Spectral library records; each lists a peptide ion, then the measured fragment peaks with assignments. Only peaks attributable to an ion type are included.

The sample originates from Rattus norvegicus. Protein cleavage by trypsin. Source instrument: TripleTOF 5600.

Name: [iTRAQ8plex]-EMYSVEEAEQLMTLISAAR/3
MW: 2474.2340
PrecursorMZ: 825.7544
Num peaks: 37
102.053 24 E immonium
136.073 11 Y immonium
173.092 11 internal-EA-28
175.117 33 y1
187.142 11 internal-TL-28
197.128 13 internal-TL-18
201.084 21 internal-EA
201.122 12 internal-IS
215.139 17 internal-TL
229.115 22 internal-VE
229.130 16 y2-17
241.081 18 internal-EE-18
259.089 20 internal-EE
317.192 20 y3
404.223 55 y4
406.253 13 a1
434.251 100 b1
517.304 58 y5
537.292 11 a2
565.293 46 b2
630.386 34 y6
700.351 22 a3
728.355 55 b3
731.432 67 y7
797.375 64 b4-18
815.380 55 b4
844.463 13 y8-18
862.476 96 y8
896.434 22 b5-18
914.444 44 b5
975.565 17 y9
1043.518 21 b6
1085.613 11 y10-18
1103.619 13 y10
1172.522 27 b7
1243.583 14 b8
1372.618 15 b9
Chance of being right: 99%

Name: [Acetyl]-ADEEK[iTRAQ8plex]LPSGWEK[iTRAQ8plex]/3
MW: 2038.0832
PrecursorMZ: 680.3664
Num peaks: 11
102.056 15 E immonium
159.093 19 W immonium
229.082 36 b2
358.124 33 b3
451.313 100 y1
487.172 14 b4
562.344 52 y2-18
580.361 25 y2
823.455 15 y4
919.458 60 b5
1032.542 14 b6
Chance of being right: 99%